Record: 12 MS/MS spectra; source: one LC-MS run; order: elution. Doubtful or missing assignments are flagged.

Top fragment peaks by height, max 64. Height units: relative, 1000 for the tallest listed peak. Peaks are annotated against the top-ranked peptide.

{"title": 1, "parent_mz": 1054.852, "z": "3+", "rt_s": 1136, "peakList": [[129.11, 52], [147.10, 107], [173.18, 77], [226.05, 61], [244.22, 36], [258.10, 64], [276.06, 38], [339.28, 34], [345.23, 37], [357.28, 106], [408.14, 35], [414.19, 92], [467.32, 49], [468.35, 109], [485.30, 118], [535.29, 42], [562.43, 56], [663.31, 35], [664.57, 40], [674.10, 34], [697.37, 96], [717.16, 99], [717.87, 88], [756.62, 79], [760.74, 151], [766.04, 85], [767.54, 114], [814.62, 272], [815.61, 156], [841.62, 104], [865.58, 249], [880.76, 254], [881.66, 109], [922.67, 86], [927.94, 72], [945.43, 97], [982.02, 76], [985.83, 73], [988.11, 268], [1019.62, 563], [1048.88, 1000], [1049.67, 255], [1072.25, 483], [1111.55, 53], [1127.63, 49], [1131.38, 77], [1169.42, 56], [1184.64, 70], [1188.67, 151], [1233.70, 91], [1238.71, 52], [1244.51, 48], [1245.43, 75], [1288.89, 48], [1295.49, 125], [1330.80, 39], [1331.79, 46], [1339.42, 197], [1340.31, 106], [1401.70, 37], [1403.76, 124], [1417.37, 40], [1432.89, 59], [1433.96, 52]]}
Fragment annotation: {"y1-H2O": 129.11, "y1": 147.10, "a2": 173.18, "y3-H2O": 339.28, "y3": 357.28, "y4-H2O": 467.32, "y4-NH3": 468.35, "y4": 485.30, "y6": 697.37, "y13^2": 717.16, "y14^2": 760.74, "y16^2": 880.76, "y8": 922.67, "y25^3": 945.43, "y26^3": 988.11, "y9": 1019.62, "precursor-H2O^3": 1048.88, "b19^2": 1072.25, "b21^2": 1169.42, "y21^2": 1188.67, "b22^2": 1233.70, "y23^2": 1295.49, "b24-H2O^2": 1330.80, "b24^2": 1339.42, "b25^2 or b12": 1403.76, "y25^2": 1417.37, "y13": 1432.89, "y13 M+1": 1433.96}
First choice: SLENETLN(deam)KEEDCHSPTSKPPKPDQPLK
Assignment confidence: 75%
Other possibilities: SLENETLNKEEDCHSPTSKPPKPDQPLK as its M+1 isotope - 5%

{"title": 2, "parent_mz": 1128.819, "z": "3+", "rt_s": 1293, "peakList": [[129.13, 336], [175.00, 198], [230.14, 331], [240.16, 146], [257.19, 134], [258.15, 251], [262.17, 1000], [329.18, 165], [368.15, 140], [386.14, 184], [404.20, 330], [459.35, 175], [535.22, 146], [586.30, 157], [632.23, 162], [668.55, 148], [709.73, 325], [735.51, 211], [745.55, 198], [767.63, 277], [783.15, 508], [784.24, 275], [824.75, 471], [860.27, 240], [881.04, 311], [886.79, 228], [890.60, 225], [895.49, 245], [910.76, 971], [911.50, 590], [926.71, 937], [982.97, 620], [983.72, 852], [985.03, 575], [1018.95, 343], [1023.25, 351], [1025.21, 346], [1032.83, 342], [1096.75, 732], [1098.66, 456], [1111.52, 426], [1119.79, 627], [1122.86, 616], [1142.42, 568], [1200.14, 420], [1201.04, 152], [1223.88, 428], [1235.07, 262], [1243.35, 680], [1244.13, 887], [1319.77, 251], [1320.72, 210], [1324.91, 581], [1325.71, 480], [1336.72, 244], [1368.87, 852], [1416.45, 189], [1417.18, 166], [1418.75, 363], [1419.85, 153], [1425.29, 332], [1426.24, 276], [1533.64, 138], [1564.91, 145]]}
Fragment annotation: {"b2 or y1": 175.00, "b3-H2O": 258.15, "y2": 262.17, "b4-H2O": 386.14, "b4": 404.20, "b5": 535.22, "b6-NH3": 632.23, "y15^2": 824.75, "y16^2 or b16-H2O^2": 860.27, "y8": 890.60, "precursor-H2O^3": 1122.86, "y21^2": 1142.42, "y22^2": 1200.14, "y23^2": 1243.35, "y24^2": 1324.91, "y25^2": 1368.87}
First choice: SSTQMNSYSDSGYQEAGSFHN(deam)SQTVNKADSR
Assignment confidence: 35%
Other possibilities: SSTQMNSYSDSGYQEAGSFHNSQ(deam)TVNKADSR - 30%; SSTQMNSYSDSGYQ(deam)EAGSFHNSQTVNKADSR - 10%

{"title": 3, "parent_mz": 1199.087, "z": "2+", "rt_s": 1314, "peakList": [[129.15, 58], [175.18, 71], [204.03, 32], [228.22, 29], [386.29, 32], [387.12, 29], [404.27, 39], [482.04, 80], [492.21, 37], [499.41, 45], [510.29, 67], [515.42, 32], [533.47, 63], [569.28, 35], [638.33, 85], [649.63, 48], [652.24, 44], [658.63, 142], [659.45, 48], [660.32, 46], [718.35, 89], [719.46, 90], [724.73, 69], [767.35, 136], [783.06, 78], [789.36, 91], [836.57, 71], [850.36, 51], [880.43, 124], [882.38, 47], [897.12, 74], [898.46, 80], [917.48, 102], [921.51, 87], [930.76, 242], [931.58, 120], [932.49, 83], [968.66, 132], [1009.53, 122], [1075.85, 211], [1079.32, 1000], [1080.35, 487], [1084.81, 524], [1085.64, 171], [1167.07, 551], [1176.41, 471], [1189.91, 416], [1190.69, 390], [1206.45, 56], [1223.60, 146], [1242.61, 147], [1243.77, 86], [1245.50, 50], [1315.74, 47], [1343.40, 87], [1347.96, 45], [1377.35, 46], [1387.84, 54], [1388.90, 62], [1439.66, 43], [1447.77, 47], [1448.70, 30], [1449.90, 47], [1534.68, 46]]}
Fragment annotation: {"y1-H2O": 129.15, "y3-H2O": 386.29, "y3": 404.27, "b5-H2O": 492.21, "b5": 510.29, "y4": 533.47, "b6": 638.33, "y6": 718.35, "b7": 767.35, "y7": 789.36, "b8": 880.43, "y8": 917.48, "b9": 1009.53, "y19^2": 1084.81, "precursor-H2O^2": 1189.91, "b11": 1223.60, "y12": 1387.84}
First choice: LDGSHQELETLKQQAGQEQEK as its M+1 isotope
Assignment confidence: 98%
Other possibilities: none
PTMs: none
Residues the ladder does not order: L1-D2, G3-H5, T10-L11, K12-Q13, G16-Q17, Q19-K21

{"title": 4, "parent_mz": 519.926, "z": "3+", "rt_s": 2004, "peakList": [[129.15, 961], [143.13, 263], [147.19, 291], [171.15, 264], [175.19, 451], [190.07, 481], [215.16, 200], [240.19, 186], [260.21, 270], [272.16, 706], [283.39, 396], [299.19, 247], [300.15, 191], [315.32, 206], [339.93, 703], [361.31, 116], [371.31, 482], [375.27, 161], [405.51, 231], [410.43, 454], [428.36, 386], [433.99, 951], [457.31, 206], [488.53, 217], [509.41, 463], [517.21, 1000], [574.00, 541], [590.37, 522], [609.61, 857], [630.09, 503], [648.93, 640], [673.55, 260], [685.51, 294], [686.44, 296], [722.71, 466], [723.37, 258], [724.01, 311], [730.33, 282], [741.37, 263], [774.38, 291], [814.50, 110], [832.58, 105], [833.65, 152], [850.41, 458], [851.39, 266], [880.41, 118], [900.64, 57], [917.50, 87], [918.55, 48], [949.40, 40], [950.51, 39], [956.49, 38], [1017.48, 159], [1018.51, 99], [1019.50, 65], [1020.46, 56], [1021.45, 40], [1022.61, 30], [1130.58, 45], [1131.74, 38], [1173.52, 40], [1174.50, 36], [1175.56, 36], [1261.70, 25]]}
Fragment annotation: {"a2": 143.13, "b2": 171.15, "y1": 175.19, "y2": 272.16, "y4^2": 283.39, "b3": 299.19, "y5^2 or y8^3": 339.93, "b7^2": 375.27, "y6^2": 405.51, "y3-H2O or b4-H2O": 410.43, "y3": 428.36, "y7^2": 433.99, "b9-H2O^2": 488.53, "y8^2": 509.41, "y10^2": 630.09, "y11-H2O^2": 685.51, "y12^2": 722.71, "b8": 880.41, "y8": 1017.48, "y8 M+1": 1018.51}
First choice: LGQELC(triox)GMLHRPR
Assignment confidence: 90%
Other possibilities: none
PTMs: trioxidation on C6
Residues the ladder does not order: E4-L5

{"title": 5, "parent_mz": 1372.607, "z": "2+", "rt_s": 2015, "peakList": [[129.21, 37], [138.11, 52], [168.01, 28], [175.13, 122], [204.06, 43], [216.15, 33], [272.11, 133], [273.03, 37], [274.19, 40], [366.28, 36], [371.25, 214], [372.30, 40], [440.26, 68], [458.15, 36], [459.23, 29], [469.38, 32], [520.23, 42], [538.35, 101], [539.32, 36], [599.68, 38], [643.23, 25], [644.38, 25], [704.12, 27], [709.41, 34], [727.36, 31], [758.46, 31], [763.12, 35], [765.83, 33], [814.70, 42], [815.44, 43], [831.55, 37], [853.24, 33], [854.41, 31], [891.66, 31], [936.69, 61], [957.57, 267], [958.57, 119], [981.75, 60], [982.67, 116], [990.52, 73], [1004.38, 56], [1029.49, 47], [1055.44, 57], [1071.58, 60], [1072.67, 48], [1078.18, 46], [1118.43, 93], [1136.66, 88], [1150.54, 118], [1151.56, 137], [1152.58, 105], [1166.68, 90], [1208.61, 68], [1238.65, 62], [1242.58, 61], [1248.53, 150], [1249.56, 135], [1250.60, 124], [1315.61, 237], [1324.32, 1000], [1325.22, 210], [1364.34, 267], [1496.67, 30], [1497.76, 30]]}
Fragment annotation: {"y1": 175.13, "a3": 272.11, "y2": 274.19, "y3": 371.25, "y3 M+1": 372.30, "y4-H3PO4": 440.26, "y4-H2O": 520.23, "y4": 538.35, "y4 M+1": 539.32, "b6": 643.23, "b7-NH3": 727.36, "y17^2": 957.57, "b11": 1118.43, "y11-H3PO4": 1150.54, "y10": 1151.56, "y10 M+1": 1152.58, "y11": 1248.53, "y11 M+1": 1249.56, "b14": 1496.67, "b14 M+1": 1497.76}
First choice: LSVDNNTSATDYKSPPAENSDS(ph)PVR
Assignment confidence: 90%
Other possibilities: none
PTMs: phosphorylation on S22
Residues the ladder does not order: L1-N6, T7-S8, A9-D11, Y12-S14, P16-D21

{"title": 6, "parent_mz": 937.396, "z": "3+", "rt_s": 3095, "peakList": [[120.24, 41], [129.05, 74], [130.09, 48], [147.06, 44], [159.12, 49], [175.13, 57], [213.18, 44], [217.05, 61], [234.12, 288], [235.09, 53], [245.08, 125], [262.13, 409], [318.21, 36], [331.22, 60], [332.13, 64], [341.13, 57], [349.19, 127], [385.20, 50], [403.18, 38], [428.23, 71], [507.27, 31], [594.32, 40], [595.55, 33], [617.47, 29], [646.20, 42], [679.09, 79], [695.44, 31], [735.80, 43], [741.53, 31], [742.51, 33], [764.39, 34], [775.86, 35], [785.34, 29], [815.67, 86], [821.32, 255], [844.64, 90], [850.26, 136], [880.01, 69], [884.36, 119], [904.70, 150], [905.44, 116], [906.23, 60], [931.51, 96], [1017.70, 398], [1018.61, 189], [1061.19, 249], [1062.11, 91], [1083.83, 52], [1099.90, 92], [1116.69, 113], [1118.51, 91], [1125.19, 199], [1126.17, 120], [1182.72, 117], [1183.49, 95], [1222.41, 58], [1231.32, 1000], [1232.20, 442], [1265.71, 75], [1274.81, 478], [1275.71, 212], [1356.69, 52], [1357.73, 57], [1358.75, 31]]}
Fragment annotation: {"F immonium": 120.24, "y1-H2O": 129.05, "y1": 147.06, "a2": 234.12, "b2-NH3": 245.08, "b2": 262.13, "b3-H2O": 331.22, "b3-NH3": 332.13, "b3": 349.19, "b4-H2O": 428.23, "y4": 507.27, "y5": 594.32, "y10^2": 617.47, "y21^3": 821.32, "y22^3": 850.26, "y15^2": 904.70, "precursor-H2O^3": 931.51, "y17^2": 1017.70, "y18^2": 1061.19, "b19-H2O^2 or b19-NH3^2": 1099.90, "y9": 1118.51, "y19^2": 1125.19, "y20^2": 1182.72, "y21^2": 1231.32, "y22-H2O^2": 1265.71, "y22^2": 1274.81}
First choice: NFSPDQSPEFAREADEECYSTQMK as its M+1 isotope
Assignment confidence: 98%
Other possibilities: none
PTMs: none
Residues the ladder does not order: N1-F2, P8-E9, F10-A14, E16-Y19, T21-M23

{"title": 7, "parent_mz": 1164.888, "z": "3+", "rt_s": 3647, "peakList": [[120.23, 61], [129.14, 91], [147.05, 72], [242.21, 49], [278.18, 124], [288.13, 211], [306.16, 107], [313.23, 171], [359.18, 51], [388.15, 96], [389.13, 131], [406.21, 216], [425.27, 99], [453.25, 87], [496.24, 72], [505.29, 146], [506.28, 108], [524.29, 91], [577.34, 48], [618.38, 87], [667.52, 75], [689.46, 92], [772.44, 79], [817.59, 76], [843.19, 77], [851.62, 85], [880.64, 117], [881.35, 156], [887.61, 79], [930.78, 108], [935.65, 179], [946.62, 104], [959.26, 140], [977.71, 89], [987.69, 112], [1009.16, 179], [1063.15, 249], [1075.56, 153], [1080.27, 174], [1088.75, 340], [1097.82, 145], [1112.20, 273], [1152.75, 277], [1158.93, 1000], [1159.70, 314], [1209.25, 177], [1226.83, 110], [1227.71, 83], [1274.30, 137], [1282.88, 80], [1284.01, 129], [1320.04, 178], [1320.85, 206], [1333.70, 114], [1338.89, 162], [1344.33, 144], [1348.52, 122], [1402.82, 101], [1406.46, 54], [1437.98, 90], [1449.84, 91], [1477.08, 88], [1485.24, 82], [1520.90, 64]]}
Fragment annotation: {"F immonium": 120.23, "y1-H2O": 129.14, "y1": 147.05, "y2": 278.18, "b3-H2O": 288.13, "b3": 306.16, "y3-H2O": 388.15, "y3-NH3": 389.13, "y3": 406.21, "a4": 425.27, "b4": 453.25, "a5": 496.24, "y4": 505.29, "b5": 524.29, "b6-H2O": 577.34, "y5": 618.38, "b12^2": 667.52, "y6": 689.46, "b14^2": 772.44, "b16^2": 851.62, "b18^2": 930.78, "b26^3": 935.65, "y8": 946.62, "b27^3": 959.26, "y9": 1075.56, "b21^2": 1088.75, "b24^2": 1274.30, "y23^2": 1284.01, "b12": 1333.70, "b25^2": 1338.89, "y24^2": 1348.52, "b26^2": 1402.82, "y25^2": 1406.46, "b27^2": 1437.98, "y26^2": 1449.84, "y27^2": 1485.24, "y28^2": 1520.90}
First choice: ASFFAASDENHRPLSAASN(deam)SDQLEEQALVQMK
Assignment confidence: 40%
Other possibilities: ASFFAASDENHRPLSAASNSDQ(deam)LEEQALVQMK - 25%; ASFFAASDEN(deam)HRPLSAASNSDQLEEQALVQMK - 20%

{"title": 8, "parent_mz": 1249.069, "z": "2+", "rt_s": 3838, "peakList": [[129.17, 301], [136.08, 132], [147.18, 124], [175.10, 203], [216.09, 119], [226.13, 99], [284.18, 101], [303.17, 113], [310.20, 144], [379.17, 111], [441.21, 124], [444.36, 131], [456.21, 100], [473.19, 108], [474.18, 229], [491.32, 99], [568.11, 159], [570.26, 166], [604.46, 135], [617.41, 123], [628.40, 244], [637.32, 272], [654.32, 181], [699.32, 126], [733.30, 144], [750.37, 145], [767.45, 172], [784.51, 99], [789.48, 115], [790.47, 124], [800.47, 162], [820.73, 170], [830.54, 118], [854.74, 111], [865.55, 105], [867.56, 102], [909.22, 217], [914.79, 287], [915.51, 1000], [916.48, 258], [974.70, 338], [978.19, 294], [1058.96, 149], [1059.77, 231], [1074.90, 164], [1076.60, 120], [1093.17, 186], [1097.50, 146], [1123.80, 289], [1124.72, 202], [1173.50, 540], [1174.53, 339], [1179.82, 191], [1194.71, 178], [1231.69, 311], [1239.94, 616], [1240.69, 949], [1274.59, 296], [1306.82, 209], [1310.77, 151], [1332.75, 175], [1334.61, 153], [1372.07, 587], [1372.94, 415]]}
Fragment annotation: {"y1-H2O": 129.17, "Y immonium": 136.08, "y1": 147.18, "y2": 310.20, "y3": 441.21, "b4-H2O": 473.19, "b4-NH3": 474.18, "b4": 491.32, "y4": 570.26, "b5-NH3": 637.32, "b5": 654.32, "y5": 699.32, "b6-NH3": 750.37, "b6": 767.45, "y6": 830.54, "y14^2": 865.55, "a7": 867.56, "y8": 1076.60, "b9": 1123.80, "b9 M+1": 1124.72, "y9": 1173.50, "y9 M+1": 1174.53, "precursor-H2O^2": 1239.94, "y10": 1274.59, "b11-NH3": 1306.82}
First choice: QFSQYIKNNVTPDMMEEMYK as its M+1 isotope
Assignment confidence: 98%
Other possibilities: none
PTMs: none
Residues the ladder does not order: Q1-Q4, K7-N9, D13-M14

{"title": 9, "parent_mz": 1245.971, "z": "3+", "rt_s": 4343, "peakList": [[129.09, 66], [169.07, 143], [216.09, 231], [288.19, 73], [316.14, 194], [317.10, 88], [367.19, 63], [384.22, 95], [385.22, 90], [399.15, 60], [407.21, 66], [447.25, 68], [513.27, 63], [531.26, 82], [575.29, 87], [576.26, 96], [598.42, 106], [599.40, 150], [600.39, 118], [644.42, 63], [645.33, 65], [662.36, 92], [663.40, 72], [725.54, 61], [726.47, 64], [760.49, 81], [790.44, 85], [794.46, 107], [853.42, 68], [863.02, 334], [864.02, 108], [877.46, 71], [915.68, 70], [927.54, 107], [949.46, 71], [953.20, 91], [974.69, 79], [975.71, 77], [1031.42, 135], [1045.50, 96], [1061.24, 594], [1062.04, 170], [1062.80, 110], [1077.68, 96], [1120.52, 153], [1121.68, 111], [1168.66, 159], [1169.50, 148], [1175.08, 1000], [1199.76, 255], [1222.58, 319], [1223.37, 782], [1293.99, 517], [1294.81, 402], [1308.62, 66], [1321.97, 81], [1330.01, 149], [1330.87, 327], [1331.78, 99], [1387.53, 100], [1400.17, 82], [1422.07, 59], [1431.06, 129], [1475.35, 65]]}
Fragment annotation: {"y1-H2O": 129.09, "b2": 216.09, "b4-NH3": 367.19, "b4": 384.22, "b5-H2O": 513.27, "b5": 531.26, "b6-NH3": 645.33, "b6": 662.36, "y6": 725.54, "b7": 790.44, "y7": 853.42, "b8": 877.46, "y18^2": 974.69, "y19^2": 1031.42, "b10": 1077.68, "y10": 1120.52, "y10 M+1": 1121.68, "y23^2": 1222.58, "b25^2": 1308.62, "y25^2": 1330.01}
First choice: SQPAFMQSSLSQPSVVLSGTAIHNFPAVQHQELAK as its M+1 isotope
Assignment confidence: 60%
Other possibilities: SQPAFMQSSLSQPSVVLSGTAIHN(deam)FPAVQHQELAK - 25%

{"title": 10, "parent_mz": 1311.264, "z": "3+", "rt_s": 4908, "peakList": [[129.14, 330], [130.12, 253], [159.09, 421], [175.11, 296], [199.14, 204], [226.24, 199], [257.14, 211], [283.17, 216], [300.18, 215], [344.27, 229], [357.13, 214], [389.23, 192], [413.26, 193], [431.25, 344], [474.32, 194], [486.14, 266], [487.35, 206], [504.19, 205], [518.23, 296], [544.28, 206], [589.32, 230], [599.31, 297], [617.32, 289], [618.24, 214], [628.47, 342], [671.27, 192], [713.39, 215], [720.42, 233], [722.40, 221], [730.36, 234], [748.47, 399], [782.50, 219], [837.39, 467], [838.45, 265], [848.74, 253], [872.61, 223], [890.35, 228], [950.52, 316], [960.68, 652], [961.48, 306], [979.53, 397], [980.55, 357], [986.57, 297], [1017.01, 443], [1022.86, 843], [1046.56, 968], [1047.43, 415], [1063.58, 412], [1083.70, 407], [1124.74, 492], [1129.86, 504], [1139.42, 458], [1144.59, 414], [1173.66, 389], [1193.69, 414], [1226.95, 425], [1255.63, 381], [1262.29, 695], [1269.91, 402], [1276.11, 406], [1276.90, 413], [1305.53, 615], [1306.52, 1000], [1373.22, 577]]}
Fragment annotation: {"y1-H2O": 129.14, "W immonium": 159.09, "y2-H2O or b2-NH3": 257.14, "b3-H2O": 357.13, "y3": 389.23, "b4": 504.19, "y4": 518.23, "a5": 589.32, "b5-H2O": 599.31, "b5": 617.32, "a6": 720.42, "b6-H2O": 730.36, "b6": 748.47, "y7": 837.39, "y7 M+1": 838.45, "y8": 950.52, "y28^3": 986.57, "b19-H2O^2": 1017.01, "y9": 1063.58, "b10": 1144.59, "b11-NH3": 1255.63, "b24^2": 1269.91}
First choice: WSTELMPEGLQSPHGTPDSESSQGSLELLTCDENQK as its M+1 isotope
Assignment confidence: 90%
Other possibilities: none
PTMs: none
Residues the ladder does not order: W1-E4, P7-E8, G9-L10, Q11-G24, S25-E27, T30-D32, N34-K36

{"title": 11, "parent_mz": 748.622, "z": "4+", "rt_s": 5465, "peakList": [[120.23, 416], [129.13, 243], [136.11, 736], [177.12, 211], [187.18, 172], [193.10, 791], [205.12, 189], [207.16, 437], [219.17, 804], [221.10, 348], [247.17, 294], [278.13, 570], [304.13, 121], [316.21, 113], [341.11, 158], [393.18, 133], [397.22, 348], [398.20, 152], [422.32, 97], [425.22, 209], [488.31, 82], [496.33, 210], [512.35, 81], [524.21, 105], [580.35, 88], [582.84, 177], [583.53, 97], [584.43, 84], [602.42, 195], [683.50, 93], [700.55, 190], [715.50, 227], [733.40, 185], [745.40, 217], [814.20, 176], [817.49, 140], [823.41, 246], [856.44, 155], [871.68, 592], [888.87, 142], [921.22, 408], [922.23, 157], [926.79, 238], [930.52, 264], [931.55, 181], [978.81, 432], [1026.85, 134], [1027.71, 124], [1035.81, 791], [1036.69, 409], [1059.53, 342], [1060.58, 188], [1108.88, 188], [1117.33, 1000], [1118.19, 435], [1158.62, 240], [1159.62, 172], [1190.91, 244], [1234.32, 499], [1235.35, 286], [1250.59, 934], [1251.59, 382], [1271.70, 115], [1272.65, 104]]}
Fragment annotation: {"F immonium": 120.23, "y1-H2O": 129.13, "Y immonium": 136.11, "y2-NH3": 187.18, "a2": 193.10, "b2": 221.10, "b3": 278.13, "y3": 341.11, "a4": 397.22, "y7^2": 422.32, "b4": 425.22, "y4": 488.31, "b5": 524.21, "y5": 602.42, "y12^2": 700.55, "y6": 715.50, "y19^3": 745.40, "y14^2": 814.20, "y21^3": 823.41, "y22^3": 856.44, "y15^2": 871.68, "y16^2": 921.22, "y8": 930.52, "y8 M+1": 931.55, "y17^2 or y25^3": 978.81, "y18^2": 1035.81, "y9": 1059.53, "y9 M+1": 1060.58, "y19^2": 1117.33, "y10": 1158.62, "y10 M+1": 1159.62, "y20^2": 1190.91, "y21^2": 1234.32, "y11": 1271.70, "y11 M+1": 1272.65}
First choice: GYGFVSFYNDVDVQKIVESQINFHGK as its M+1 isotope
Assignment confidence: 80%
Other possibilities: GYGFVSFYN(deam)DVDVQKIVESQINFHGK - 5%

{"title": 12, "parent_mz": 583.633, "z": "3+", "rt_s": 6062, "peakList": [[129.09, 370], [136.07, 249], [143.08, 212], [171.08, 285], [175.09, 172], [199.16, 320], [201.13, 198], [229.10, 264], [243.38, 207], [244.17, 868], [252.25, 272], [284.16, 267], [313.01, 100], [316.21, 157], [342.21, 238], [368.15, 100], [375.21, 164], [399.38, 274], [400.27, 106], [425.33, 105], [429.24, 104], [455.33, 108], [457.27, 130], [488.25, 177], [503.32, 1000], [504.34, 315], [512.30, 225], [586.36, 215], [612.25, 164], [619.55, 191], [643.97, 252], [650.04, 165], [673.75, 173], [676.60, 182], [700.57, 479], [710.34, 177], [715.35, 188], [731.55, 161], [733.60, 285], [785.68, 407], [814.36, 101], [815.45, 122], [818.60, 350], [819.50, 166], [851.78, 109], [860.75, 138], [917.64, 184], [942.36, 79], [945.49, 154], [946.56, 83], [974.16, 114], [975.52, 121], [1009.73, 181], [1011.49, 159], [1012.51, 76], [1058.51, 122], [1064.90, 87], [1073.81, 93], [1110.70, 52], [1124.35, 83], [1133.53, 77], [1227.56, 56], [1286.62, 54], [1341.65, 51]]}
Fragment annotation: {"y1-H2O": 129.09, "a2": 143.08, "b2": 171.08, "b4^2": 199.16, "y2": 244.17, "y4^2": 252.25, "b3": 284.16, "y3": 375.21, "y4": 503.32, "y4 M+1": 504.34, "b5": 512.30, "y10^2": 619.55, "y12^2": 733.60, "y14^2": 818.60, "y8": 1011.49, "y8 M+1": 1012.51, "y9": 1124.35}
First choice: LGILDLLDEEC(diox)KMPK
Assignment confidence: 70%
Other possibilities: none

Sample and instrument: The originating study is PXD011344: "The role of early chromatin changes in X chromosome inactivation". Organism: Mus musculus. Digestion enzyme: trypsin. Which instrument and fragmentation? Orbitrap Fusion and HCD. Fragment m/z values are accurate only to about 0.5.